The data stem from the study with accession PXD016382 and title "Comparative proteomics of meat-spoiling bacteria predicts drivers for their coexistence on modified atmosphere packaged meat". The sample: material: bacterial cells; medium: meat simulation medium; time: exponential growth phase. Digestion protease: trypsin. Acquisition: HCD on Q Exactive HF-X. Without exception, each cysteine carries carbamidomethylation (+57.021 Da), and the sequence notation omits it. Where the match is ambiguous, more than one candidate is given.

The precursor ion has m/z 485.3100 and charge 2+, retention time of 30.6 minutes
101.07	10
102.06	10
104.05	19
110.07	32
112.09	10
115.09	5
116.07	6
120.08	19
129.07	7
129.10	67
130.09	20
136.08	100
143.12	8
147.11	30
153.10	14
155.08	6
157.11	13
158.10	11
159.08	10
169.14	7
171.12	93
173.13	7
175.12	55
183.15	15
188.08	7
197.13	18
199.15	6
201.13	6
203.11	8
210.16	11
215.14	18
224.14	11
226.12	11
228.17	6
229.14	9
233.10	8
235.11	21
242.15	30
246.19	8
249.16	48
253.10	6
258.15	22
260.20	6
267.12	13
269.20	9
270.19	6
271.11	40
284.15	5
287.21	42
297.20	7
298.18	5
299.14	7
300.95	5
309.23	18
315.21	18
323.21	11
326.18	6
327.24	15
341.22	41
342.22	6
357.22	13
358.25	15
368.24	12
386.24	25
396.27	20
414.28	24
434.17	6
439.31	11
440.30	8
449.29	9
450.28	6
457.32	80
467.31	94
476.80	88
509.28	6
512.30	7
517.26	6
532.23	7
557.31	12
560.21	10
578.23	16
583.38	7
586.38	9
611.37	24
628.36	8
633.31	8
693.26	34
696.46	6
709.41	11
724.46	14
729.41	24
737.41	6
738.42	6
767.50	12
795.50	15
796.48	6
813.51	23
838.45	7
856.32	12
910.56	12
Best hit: RGAVGAVLAR
Assignment confidence: probable
Modified residues: none | Molecular formula: C41H76N16O11 | Mass error: +18.0 ppm | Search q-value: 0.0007 | Order taken from the database: G2-V4, G5-A6
Interpreted peaks: 112.09 immonium R-NH3, 157.11 y1-H2O, 158.10 y1-NH3, 175.12 y1, 229.14 y2-NH3, 342.22 y3-NH3, 476.80 p-NH3 2+, 512.30 b6, 583.38 a7, 586.38 y6, 611.37 b7, 696.46 a8, 724.46 b8, 767.50 a9, 795.50 b9, 796.48 y9-NH3, 813.51 y9